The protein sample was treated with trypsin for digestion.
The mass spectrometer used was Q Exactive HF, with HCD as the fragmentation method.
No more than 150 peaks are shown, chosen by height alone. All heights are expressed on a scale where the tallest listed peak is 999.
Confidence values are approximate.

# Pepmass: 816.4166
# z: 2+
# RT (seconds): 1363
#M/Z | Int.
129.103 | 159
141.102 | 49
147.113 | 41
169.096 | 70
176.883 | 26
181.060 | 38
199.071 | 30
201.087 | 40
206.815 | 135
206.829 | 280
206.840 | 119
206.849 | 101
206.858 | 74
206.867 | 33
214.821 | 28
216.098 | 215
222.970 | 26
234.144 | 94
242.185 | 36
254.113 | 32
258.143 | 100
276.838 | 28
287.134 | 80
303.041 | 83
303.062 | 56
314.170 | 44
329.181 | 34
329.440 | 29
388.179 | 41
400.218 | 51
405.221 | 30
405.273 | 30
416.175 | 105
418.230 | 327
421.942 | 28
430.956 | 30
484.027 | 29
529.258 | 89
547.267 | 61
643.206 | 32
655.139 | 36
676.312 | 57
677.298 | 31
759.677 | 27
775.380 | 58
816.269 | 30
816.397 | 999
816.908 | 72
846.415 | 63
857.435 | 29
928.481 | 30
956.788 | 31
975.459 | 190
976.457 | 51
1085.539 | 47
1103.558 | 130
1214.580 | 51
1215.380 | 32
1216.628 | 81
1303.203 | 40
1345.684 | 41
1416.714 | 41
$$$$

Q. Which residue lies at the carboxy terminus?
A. Lysine (K).

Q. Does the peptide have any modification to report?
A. No modification to report.

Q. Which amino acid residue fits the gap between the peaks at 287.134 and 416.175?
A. The residue matching the gap of 129.041 is glutamate (E), residue mass 129.043.

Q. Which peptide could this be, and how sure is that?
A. SQAELKEAVEEPSSK - secure

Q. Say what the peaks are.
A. y4 (418.23), b2 (216.10), y9 (975.46), y1-H2O (129.10), y10 (1103.56), b4 (416.18), int KE (258.14), y2 (234.14), b5 (529.26), y11 (1216.63), b3 (287.13), y8 (846.42), y5 (547.27), y7 (775.38), y6 (676.31), b11 (1214.58), y4-H2O (400.22), y9 isotope (976.46), b10 (1085.54), int AEL (314.17), y12 (1345.68), a4 (388.18), y13 (1416.71), y1 (147.11), int AE (201.09), int LK (242.19), int KEA (329.18), b2-NH3 (199.07), b8 (857.44)

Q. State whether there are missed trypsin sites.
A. 1 found, after K6.

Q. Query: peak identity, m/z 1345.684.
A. m/z 1345.684 is y12: the last 12 residues (ELKEAVEEPSSK), charge 1+.

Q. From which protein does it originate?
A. Chromogranin-A (CHGA, P10645), residues 113 to 127.